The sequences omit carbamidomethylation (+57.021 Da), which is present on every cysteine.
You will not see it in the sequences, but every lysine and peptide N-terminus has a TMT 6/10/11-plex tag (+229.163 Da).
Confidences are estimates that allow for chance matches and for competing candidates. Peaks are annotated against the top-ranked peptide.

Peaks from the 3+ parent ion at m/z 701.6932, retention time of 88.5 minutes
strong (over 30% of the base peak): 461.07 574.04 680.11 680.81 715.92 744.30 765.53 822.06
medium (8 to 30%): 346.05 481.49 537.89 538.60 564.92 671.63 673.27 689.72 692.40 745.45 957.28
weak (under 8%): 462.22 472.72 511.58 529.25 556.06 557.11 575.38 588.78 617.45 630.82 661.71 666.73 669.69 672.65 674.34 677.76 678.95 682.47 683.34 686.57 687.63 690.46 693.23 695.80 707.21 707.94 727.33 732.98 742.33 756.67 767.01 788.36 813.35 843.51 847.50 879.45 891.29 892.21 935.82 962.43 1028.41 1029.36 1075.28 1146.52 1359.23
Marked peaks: y3+ (346.05), y4+ (461.07), y6+ (673.27), y7+ (744.30), y9+ (957.28), y10+ (1028.41), b8+ (962.43), b9++ (537.89), b10+ (1146.52), b11++ (630.82), b12++ (680.11), b13++ (715.92), b14++ (765.53), b16++ (879.45), b10-H2O++ (564.92), y5+ or b10++ (574.04), b12-H2O++ or b12-NH3++ (671.63), b15++ or y16++ (822.06), y4+ iso1 (462.22), y6+ iso1 (674.34), y7+ iso1 (745.45), y10+ iso1 (1029.36)
Peptide: SSGNSANDLANVAVIDGNR - near certain, 99%
Mods: only the fixed ones
Chemical formula: C82[13C]4H144N27[15N]O33
Mass error: +1.1 ppm
Explained intensity: 66%
Bond coverage: 9 of 18
Species: Mus musculus
Measured neutral mass: 2102.058 Da

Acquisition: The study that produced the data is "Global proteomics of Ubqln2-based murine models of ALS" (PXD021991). Species listed for the study: Homo sapiens and Mus musculus. Sample details: material: hippocampus; tmt channels: Ubqln2 knockout and wild type littermates mixed; method: TMT10-plex SPS-MS3, Orbitrap Fusion; fraction: 10. Proteolysis was carried out with trypsin. Fragmentation | CID. Fragment masses are of low resolution, good to about 0.5 m/z.